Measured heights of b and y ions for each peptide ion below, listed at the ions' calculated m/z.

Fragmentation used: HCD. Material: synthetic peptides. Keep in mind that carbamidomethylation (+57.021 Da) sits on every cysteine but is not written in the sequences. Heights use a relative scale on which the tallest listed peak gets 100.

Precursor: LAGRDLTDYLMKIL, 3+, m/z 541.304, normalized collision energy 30
	132.102 | 43 <y1>
	185.128 | 29 <b2>
	242.150 | 4 <b3>
	245.186 | 18 <y2>
	257.143 | 4 <b5 2+>
	309.206 | 9 <y5 2+>
	313.685 | 5 <b6 2+>
	364.208 | 4 <b7 2+>
	373.281 | 32 <y3>
	390.738 | 6 <y6 2+>
	398.251 | 7 <b4>
	421.722 | 22 <b8 2+>
	503.254 | 13 <b9 2+>
	504.321 | 67 <y4>
	513.278 | 13 <b5>
	617.405 | 31 <y5>
	626.362 | 22 <b6>
	689.363 | 26 <b12 2+>
	719.392 | 26 <y12 2+>
	727.410 | 17 <b7>
	745.905 | 21 <b13 2+>
	754.911 | 37 <y13 2+>
	780.469 | 15 <y6>
	842.437 | 100 <b8>
	895.496 | 10 <y7>
	996.543 | 3 <y8>
	1005.500 | 53 <b9>
	1118.584 | 12 <b10>
	1249.625 | 16 <b11>

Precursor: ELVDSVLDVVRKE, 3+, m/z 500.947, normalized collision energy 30
	148.060 | 9 <y1>
	243.134 | 12 <b2>
	276.155 | 4 <y2>
	315.700 | 5 <y5 2+>
	373.214 | 6 <y6 2+>
	429.756 | 24 <y7 2+>
	432.257 | 7 <y3>
	479.290 | 12 <y8 2+>
	522.806 | 47 <y9 2+>
	531.325 | 14 <y4>
	580.320 | 100 <y10 2+>
	629.854 | 49 <y11 2+>
	686.396 | 2 <y12 2+>
	745.420 | 42 <y6>
	858.504 | 38 <y7>
	957.573 | 3 <y8>
	1044.605 | 2 <y9>

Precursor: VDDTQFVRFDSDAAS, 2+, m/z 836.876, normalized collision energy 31
	106.050 | 26 <y1>
	177.087 | 50 <y2>
	215.103 | 64 <b2>
	330.130 | 65 <b3>
	431.177 | 53 <b4>
	481.241 | 7 <b8 2+>
	559.236 | 34 <b5>
	612.288 | 16 <b10 2+>
	706.304 | 33 <b6>
	713.318 | 65 <b12 2+>
	748.836 | 16 <b13 2+>
	805.373 | 24 <b7>
	868.380 | 96 <y8>
	961.474 | 65 <b8>
	967.448 | 58 <y9>
	1108.542 | 25 <b9>
	1114.516 | 95 <y10>
	1223.569 | 55 <b10>
	1242.575 | 40 <y11>
	1310.601 | 16 <b11>
	1343.623 | 20 <y12>
	1425.628 | 100 <b12>
	1458.650 | 19 <y13>
	1496.665 | 45 <b13>

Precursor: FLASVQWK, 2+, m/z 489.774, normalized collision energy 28
	147.113 | 7 <y1>
	261.160 | 25 <b2>
	332.197 | 2 <b3>
	333.192 | 10 <y2>
	416.240 | 1 <y7 2+>
	461.251 | 7 <y3>
	560.319 | 5 <y4>
	647.351 | 17 <y5>
	718.388 | 100 <y6>
	831.472 | 16 <y7>

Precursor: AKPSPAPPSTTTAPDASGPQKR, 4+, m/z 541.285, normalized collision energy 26
	200.139 | 20 <b2>
	241.142 | 3 <b5 2+>
	276.661 | 4 <b6 2+>
	293.177 | 1 <y5 2+>
	319.170 | 2 <y9 3+>
	325.187 | 17 <b7 2+>
	372.212 | 9 <y7 2+>
	373.713 | 3 <b8 2+>
	384.224 | 2 <b4>
	410.214 | 1 <y12 3+>
	417.229 | 2 <b9 2+>
	478.251 | 36 <y9 2+>
	481.277 | 3 <b5>
	505.258 | 6 <y15 3+>
	513.770 | 15 <y10 2+>
	518.277 | 1 <b11 2+>
	537.609 | 100 <y16 3+>
	552.314 | 55 <b6>
	564.294 | 22 <y11 2+>
	585.347 | 3 <y5>
	593.639 | 6 <y18 3+>
	604.320 | 1 <b13 2+>
	614.818 | 17 <y12 2+>
	655.001 | 5 <y20 3+>
	665.341 | 13 <y13 2+>
	672.379 | 3 <y6>
	708.857 | 13 <y14 2+>
	743.416 | 2 <y7>
	757.384 | 41 <y15 2+>
	805.910 | 10 <y16 2+>
	833.452 | 3 <b9>
	858.443 | 1 <y8>
	889.955 | 2 <y18 2+>
	934.499 | 2 <b10>
	955.496 | 8 <y9>

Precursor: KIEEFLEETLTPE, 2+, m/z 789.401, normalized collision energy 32
	148.060 | 2 <y1>
	245.113 | 100 <y2>
	346.161 | 8 <y3>
	647.340 | 3 <b5>
	667.348 | 1 <b11 2+>
	760.424 | 4 <b6>
	889.467 | 4 <b7>
	1018.509 | 5 <b8>
	1119.557 | 5 <b9>
	1232.641 | 4 <b10>
	1333.689 | 4 <b11>

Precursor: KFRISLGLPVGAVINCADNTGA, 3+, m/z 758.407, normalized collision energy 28
	147.076 | 32 <y2>
	248.124 | 29 <y3>
	373.240 | 7 <b6 2+>
	401.750 | 5 <b7 2+>
	458.292 | 100 <b8 2+>
	477.194 | 6 <y5>
	506.819 | 49 <b9 2+>
	556.353 | 73 <b10 2+>
	584.864 | 33 <b11 2+>
	620.382 | 94 <b12 2+>
	669.916 | 93 <b13 2+>
	726.458 | 36 <b14 2+>
	783.480 | 26 <b15 2+>
	802.493 | 14 <b7>
	822.305 | 8 <y8>
	863.495 | 14 <b16 2+>
	899.014 | 19 <b17 2+>
	915.577 | 79 <b8>
	935.389 | 8 <y9>
	956.527 | 36 <b18 2+>
	1013.549 | 35 <b19 2+>
	1064.073 | 22 <b20 2+>
	1092.583 | 6 <b21 2+>
	1111.699 | 6 <b10>

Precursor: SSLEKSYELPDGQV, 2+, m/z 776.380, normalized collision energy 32
	118.086 | 2 <y1>
	175.071 | 5 <b2>
	246.145 | 9 <y2>
	288.155 | 5 <b3>
	303.166 | 8 <y3>
	417.198 | 17 <b4>
	418.193 | 4 <y4>
	462.719 | 2 <b8 2+>
	515.246 | 100 <y5>
	545.293 | 11 <b5>
	628.330 | 19 <y6>
	632.325 | 10 <b6>
	795.388 | 8 <b7>
	924.431 | 26 <b8>
	1037.515 | 53 <b9>
	1135.563 | 3 <y10>
	1249.595 | 4 <b11>
	1264.606 | 2 <y11>
	1306.616 | 4 <b12>

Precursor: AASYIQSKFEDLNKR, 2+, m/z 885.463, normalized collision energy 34
	143.081 | 25 <b2>
	175.119 | 42 <y1>
	230.114 | 61 <b3>
	303.214 | 10 <y2>
	393.177 | 32 <b4>
	417.257 | 9 <y3>
	461.243 | 5 <y7 2+>
	506.261 | 14 <b5>
	525.291 | 5 <y8 2+>
	530.341 | 80 <y4>
	563.282 | 2 <b10 2+>
	568.807 | 6 <y9 2+>
	632.836 | 9 <y10 2+>
	634.320 | 2 <b6>
	645.368 | 28 <y5>
	689.378 | 12 <y11 2+>
	721.352 | 2 <b7>
	770.910 | 9 <y12 2+>
	774.410 | 30 <y6>
	814.426 | 16 <y13 2+>
	849.944 | 3 <y14 2+>
	921.479 | 77 <y7>
	996.515 | 4 <b9>
	1049.574 | 39 <y8>
	1125.557 | 1 <b10>
	1136.606 | 100 <y9>
	1240.584 | 3 <b11>
	1264.664 | 76 <y10>
	1377.749 | 33 <y11>
	1540.812 | 4 <y12>
	1627.844 | 3 <y13>

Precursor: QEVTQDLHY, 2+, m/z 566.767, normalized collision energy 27
	182.081 | 5 <y1>
	258.108 | 29 <b2>
	319.140 | 31 <y2>
	338.158 | 2 <y5 2+>
	357.177 | 12 <b3>
	388.682 | 29 <y6 2+>
	432.224 | 24 <y3>
	438.217 | 17 <y7 2+>
	458.225 | 5 <b4>
	476.230 | 13 <b8 2+>
	547.251 | 41 <y4>
	675.310 | 41 <y5>
	701.310 | 4 <b6>
	776.357 | 100 <y6>
	814.394 | 2 <b7>
	875.426 | 55 <y7>
	951.453 | 1 <b8>
	1004.468 | 7 <y8>

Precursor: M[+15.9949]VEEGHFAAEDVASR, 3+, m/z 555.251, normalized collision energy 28
	175.119 | 6 <y1>
	247.111 | 19 <b2>
	262.151 | 7 <y2>
	333.188 | 28 <y3>
	350.142 | 12 <b6 2+>
	376.154 | 8 <b3>
	423.676 | 11 <b7 2+>
	432.257 | 29 <y4>
	459.195 | 11 <b8 2+>
	483.238 | 3 <y9 2+>
	494.713 | 4 <b9 2+>
	505.196 | 1 <b4>
	547.283 | 39 <y5>
	551.767 | 14 <y10 2+>
	559.235 | 3 <b10 2+>
	562.218 | 7 <b5>
	580.278 | 20 <y11 2+>
	616.748 | 8 <b11 2+>
	644.799 | 28 <y12 2+>
	676.326 | 36 <y6>
	699.277 | 12 <b6>
	709.321 | 100 <y13 2+>
	747.363 | 62 <y7>
	758.855 | 29 <y14 2+>
	818.400 | 62 <y8>
	917.382 | 1 <b8>
	965.469 | 35 <y9>
	988.419 | 3 <b9>
	1232.489 | 1 <b11>